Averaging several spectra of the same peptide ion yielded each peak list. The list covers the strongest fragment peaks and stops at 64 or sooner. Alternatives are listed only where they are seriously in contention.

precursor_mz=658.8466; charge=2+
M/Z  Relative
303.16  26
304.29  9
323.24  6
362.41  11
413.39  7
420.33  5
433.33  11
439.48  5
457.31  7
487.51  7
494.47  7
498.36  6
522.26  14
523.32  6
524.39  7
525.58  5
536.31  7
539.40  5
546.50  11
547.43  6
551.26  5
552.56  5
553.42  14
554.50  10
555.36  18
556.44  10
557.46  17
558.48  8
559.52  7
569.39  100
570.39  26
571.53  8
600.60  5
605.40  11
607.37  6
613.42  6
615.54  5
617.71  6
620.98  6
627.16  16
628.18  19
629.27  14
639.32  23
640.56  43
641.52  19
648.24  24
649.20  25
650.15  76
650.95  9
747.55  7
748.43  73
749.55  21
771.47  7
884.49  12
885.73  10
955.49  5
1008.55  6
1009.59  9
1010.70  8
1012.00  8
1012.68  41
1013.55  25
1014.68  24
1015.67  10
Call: (itraq8)-GALSDHEQR - 0.99
Mods: an iTRAQ 8-plex tag on the N-terminus
Formula: C47[13C]7H89N18[15N]O19
Share of listed intensity explained: 40%
Peak assignments: y4 (569.39), prec-H2O++ (650.15), b5 (748.43), y2 (303.16), y4 isotope (570.39), b5 isotope (749.55), y7 (884.49), b3 (546.50), b2 (433.33), b1 (362.41), y6 (771.47), y8 (955.49), y4-H2O (551.26), b4-H2O (615.54)

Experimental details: The sample is from Arabidopsis thaliana. The fragmentation method was CID. Low-resolution MS/MS; allow 0.5 m/z on fragment masses.